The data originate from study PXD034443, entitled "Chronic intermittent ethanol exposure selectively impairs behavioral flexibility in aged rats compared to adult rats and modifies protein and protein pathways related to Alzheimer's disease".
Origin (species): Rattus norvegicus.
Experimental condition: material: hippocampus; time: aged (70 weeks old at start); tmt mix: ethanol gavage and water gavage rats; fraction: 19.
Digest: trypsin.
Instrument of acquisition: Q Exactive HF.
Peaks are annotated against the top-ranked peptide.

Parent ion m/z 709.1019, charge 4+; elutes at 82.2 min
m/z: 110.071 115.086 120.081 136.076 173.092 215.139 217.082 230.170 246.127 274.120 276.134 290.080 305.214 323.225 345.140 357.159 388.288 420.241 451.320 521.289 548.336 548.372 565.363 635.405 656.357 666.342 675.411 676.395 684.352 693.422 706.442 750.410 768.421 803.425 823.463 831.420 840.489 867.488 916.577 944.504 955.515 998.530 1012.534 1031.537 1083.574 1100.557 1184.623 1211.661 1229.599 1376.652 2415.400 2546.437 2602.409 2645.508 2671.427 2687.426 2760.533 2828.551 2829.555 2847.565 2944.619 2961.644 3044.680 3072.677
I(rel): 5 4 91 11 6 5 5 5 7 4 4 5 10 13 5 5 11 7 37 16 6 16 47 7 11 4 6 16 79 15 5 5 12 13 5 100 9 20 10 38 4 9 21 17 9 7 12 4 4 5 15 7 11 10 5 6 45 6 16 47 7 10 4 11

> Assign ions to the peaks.
- 120.081: immonium F
- 136.076: immonium Y
- 173.092: internal TA
- 215.139: internal IT
- 217.082: internal SE
- 246.127: internal C(cam)I-CO
- 274.120: internal C(cam)I
- 276.134: internal FQ
- 290.080: internal EC(cam)
- 305.214: cleaved tag
- 345.140: internal TAGD
- 420.241: b1
- 451.320: y1
- 521.289: b2
- 548.336: y2-NH3
- 565.363: y2
- 656.357: a3
- 666.342: b3-H2O
- 675.411: y3-H2O
- 676.395: y3-NH3
- 684.352: b3
- 693.422: y3
- 803.425: a4
- 823.463: y4-NH3
- 831.420: b4
- 840.489: y4
- 944.504: b5
- 955.515: y5
- 1012.534: y6
- 1031.537: b6
- 1083.574: y7
- 1100.557: b7-H2O
- 1184.623: y8
- 1229.599: b8-H2O
- 1376.652: b9

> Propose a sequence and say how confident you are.
(tmtpro)-DTYFLSSEEC(cam)ITAGDFQNK(tmtpro) - firm

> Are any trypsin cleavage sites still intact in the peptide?
No missed cleavages.

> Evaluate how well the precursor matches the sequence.
+0.4 ppm, based on a calculated m/z of 709.1016.